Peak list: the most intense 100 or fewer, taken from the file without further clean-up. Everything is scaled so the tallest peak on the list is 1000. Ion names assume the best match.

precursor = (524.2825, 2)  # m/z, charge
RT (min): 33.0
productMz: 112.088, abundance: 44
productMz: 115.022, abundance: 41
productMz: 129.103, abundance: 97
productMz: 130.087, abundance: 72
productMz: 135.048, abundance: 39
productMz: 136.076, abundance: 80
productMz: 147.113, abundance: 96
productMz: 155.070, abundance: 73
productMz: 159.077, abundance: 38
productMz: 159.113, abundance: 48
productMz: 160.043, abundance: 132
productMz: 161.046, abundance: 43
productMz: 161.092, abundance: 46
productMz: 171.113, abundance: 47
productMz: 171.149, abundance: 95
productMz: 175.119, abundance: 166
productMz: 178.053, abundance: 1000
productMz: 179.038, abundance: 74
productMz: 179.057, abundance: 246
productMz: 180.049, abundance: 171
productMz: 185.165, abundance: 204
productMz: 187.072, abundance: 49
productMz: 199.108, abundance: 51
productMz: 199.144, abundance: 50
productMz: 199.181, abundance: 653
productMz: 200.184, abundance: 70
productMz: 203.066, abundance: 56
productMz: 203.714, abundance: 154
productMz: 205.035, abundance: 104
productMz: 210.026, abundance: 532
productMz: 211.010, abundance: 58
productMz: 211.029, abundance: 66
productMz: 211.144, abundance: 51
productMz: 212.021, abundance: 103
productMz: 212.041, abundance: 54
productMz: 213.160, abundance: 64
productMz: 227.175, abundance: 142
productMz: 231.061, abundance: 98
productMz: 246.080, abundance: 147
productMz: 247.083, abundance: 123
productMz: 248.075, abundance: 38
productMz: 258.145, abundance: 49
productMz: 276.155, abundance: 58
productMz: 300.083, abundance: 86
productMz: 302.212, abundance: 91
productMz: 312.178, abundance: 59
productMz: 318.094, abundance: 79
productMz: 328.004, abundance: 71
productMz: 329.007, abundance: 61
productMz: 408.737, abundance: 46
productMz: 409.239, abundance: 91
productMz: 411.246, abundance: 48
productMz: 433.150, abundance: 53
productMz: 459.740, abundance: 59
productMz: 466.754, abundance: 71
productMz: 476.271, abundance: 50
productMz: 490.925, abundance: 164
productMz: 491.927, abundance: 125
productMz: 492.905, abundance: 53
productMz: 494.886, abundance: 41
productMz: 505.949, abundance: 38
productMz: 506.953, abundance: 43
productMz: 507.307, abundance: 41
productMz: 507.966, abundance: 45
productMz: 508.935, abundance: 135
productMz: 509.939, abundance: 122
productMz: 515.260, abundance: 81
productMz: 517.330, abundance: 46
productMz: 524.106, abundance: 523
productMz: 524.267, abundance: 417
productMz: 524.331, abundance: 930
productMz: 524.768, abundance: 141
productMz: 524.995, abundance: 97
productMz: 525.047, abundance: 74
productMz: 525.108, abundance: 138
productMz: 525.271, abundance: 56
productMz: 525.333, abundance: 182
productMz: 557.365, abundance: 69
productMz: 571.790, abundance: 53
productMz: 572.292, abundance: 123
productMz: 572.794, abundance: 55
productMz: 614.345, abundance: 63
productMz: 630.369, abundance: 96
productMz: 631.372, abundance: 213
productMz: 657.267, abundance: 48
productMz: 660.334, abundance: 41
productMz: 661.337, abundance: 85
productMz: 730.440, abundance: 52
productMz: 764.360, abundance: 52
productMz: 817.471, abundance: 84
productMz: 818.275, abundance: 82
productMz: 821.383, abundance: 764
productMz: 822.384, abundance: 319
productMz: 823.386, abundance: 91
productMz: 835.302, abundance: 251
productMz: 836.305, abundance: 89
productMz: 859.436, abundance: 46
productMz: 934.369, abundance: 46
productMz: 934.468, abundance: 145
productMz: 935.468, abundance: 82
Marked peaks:
y_1-H2O+ 129.103
y_1-NH3+ 130.087
y_1+ 147.113
a_2+ 199.181
a_2+ iso1 200.184
b_2+ 227.175
y_2-H2O+ 258.145
y_2+ 276.155
internal-GC[Carbamidomethyl]QS 433.150
y_4+ 476.271
b_5+ 572.292
y_6+ 764.360
y_7+ 821.383
y_7+ iso1 822.384
y_7+ iso2 823.386
y_8+ 934.468
y_8+ iso1 935.468
Possible sequences:
#1 LLGC[Carbamidomethyl]QSIEK	90%
PTMs: carbamidomethylation on C4
Precursor error: +7.1 ppm
Explained intensity: 23%
Bonds covered: 6 of 8
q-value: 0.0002
Protein match: Protein ELYS (AHCTF1, Q8WYP5)
Location: 351-359
Organism: Homo sapiens
Observed mass: 1046.550 Da

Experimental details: In terms of species, the sample is from Homo sapiens. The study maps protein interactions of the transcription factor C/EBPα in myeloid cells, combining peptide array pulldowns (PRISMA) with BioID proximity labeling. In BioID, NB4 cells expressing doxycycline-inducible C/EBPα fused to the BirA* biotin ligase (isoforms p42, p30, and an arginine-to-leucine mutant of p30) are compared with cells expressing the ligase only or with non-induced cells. Experimental condition: strain: NB4; material: cells; extract: neutravidin pulldown of biotinylated proteins; method: BioID, label-free DDA, Q Exactive HF-X. Proteins were subjected to digestion with trypsin. Peptides were fragmented with HCD.